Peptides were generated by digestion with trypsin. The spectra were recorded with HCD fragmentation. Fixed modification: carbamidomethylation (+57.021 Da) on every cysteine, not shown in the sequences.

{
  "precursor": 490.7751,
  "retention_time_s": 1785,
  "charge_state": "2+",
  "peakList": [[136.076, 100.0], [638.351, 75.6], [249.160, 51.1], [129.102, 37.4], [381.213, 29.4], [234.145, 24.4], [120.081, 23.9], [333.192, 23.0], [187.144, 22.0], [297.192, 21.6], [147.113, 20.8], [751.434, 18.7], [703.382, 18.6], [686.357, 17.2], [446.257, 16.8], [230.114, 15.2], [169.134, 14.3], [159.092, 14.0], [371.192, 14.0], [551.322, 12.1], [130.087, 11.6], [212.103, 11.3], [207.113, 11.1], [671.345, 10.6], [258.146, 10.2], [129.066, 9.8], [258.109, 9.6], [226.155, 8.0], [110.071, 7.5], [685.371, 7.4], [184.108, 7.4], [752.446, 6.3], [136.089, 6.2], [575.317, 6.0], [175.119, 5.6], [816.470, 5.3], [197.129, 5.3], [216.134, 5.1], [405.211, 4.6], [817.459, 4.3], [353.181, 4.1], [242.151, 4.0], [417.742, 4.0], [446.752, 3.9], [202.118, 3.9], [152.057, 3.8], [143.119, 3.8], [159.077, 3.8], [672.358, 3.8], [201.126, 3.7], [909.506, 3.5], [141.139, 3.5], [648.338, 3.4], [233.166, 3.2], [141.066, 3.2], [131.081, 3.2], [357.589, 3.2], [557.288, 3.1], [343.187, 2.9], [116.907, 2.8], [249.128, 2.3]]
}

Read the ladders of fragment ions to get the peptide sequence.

Precursor m/z 490.7751, charge 2+, neutral mass 979.536 Da.

The y series goes from the C-terminus, and its starting value is water plus a proton (19.018):
y1 147.113: +128.095 = K
y2 234.145: +87.032 = S
y3 381.213: +147.068 = F
y5 551.322: +170.109 = a mass that would fit A + V, or G + L/I
y6 638.351: +87.029 = S
y7 751.434: +113.083 = L/I
y9 909.506: +158.072 = a mass that would fit A + S, or G + T
MH+ minus the last y ion: 71.04 = A

b ions: N-terminus first, starting mass one proton (1.007):
b? 129.066: +128.059 = a mass that would fit Q, or A + G
b? 230.114: +101.048 = T

Between the cleavages of b 129.066 and y 909.506, by the precursor mass: 57.02 = G

The steps fix AGTLS[170.109]FSK, where a mass stands for residues that they leave open. Read L as L or I.

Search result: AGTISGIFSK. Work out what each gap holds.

GI weighs 170.106, for the gap of 170.109.
The whole peptide comes to 979.534 Da, against 979.536 measured.

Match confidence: 0.99
Fragment assignments: 638.351 -> y6+ | 129.102 -> y1-H2O+ | 381.213 -> y3+ | 234.145 -> y2+ | 120.081 -> immonium F | 147.113 -> y1+ | 751.434 -> y7+ | 230.114 -> b3+ | 551.322 -> y5+ | 130.087 -> y1-NH3+ | 212.103 -> b3-H2O+ | 258.146 -> internal-ISG | 129.066 -> b2+ | 216.134 -> y2-H2O+ | 405.211 -> internal-SGIF | 417.742 -> y8-H2O++ | 202.118 -> a3+ | 909.506 -> y9+